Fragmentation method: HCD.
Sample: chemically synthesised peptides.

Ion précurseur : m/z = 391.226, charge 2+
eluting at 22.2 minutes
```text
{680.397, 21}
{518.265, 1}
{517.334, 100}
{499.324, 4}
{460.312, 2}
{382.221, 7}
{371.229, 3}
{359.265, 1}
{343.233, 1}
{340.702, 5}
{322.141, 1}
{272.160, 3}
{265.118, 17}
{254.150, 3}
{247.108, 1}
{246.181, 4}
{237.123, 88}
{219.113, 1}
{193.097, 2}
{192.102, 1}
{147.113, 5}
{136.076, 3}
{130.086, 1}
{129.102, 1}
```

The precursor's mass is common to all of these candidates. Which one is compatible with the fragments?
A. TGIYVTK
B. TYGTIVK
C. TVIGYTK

Answer: B
Matched b and y fragment ions: 4 for A, 9 for B and 4 for C.

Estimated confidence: confident, 99%
Peak assignments: {"129.10": "y1-H2O+", "130.09": "y1-NH3+", "136.08": "immonium Y", "147.11": "y1+", "237.12": "a2+", "246.18": "y2+", "247.11": "b2-H2O+", "254.15": "int. GTI-H2O", "265.12": "b2+", "272.16": "int. GTI", "322.14": "b3+", "340.70": "y6++", "359.27": "y3+", "371.23": "int. GTIV", "382.22": "prec-H2O++", "460.31": "y4+", "499.32": "y5-H2O+", "517.33": "y5+", "518.27": "b5-H2O+", "680.40": "y6+"}